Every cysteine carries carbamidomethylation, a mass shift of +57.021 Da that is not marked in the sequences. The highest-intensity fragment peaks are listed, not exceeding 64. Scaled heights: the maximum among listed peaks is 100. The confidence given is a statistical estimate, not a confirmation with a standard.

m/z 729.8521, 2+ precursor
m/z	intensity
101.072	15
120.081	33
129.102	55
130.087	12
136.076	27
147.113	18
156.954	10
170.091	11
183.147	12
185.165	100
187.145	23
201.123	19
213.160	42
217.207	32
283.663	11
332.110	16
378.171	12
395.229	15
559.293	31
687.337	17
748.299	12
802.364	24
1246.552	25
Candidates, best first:
- IVTDDIDYETFK (0.90)
PTMs: none; Chemical formula: C66H99N13O24; Bonds covered: 5 of 11; Order taken from the database: I1-V2, T3-I6, Y8-E9, T10-F11
Fragment matches:
imm. F: 120.081
y1-H2O: 129.102
y1-NH3: 130.087
imm. Y: 136.076
y1: 147.113
a2: 185.165
internal VT: 201.123
b2: 213.160
internal TDD: 332.110
y3: 395.229
y5: 687.337
y6: 802.364
y10: 1246.552

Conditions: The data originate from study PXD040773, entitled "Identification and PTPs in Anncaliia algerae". Taxon: Anncaliia algerae. Conditions of this sample: material: purified polar tubes from germinated spores; extract: total extract: 2.5% SDS with 100 mM DTT. Enzyme used for proteolysis: trypsin. Instrument: Q Exactive HF; fragmentation: HCD.